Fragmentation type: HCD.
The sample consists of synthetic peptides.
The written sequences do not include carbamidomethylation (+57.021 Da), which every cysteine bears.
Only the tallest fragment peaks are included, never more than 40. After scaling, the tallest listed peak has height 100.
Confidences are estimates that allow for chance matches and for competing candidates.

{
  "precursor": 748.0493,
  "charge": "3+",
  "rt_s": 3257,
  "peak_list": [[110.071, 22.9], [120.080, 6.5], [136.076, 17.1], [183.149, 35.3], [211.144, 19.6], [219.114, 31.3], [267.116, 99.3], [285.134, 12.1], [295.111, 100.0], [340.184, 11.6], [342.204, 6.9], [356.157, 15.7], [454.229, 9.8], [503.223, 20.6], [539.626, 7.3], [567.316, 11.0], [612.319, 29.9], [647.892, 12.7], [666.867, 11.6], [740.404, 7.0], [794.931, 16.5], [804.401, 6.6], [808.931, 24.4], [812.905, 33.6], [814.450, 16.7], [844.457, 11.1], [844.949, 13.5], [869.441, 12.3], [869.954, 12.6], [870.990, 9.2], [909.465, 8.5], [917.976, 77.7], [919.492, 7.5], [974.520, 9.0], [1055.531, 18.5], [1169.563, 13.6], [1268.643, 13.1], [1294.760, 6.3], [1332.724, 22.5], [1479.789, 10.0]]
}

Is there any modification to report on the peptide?
No, none to report.

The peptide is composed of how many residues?
19 residues in total.

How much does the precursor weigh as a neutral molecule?
Taking the proton mass 1.00728 off the m/z and then multiplying by 3 gives 2241.126 Da.

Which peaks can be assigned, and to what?
356.157 y3, 503.223 y4, 1055.531 y9, 1169.563 y10, 1268.643 y11, 812.905 y14 2+, 869.441 y15 2+, 917.976 y16 2+, 612.319 y16 3+, 295.111 b2, 974.520 b8, 804.401 y14-NH3 2+, 909.465 y16-NH3 2+, 267.116 a2, 183.149 internal-IP-CO, 211.144 internal-IP, 285.134 internal-FH, 340.184 internal-PIE, 454.229 internal-PIEN, 567.316 internal-PIENL, 110.071 immonium H, 120.080 immonium F, 136.076 immonium Y

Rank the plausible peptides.
* YMIPIENLVNPRALDFHAE: 99%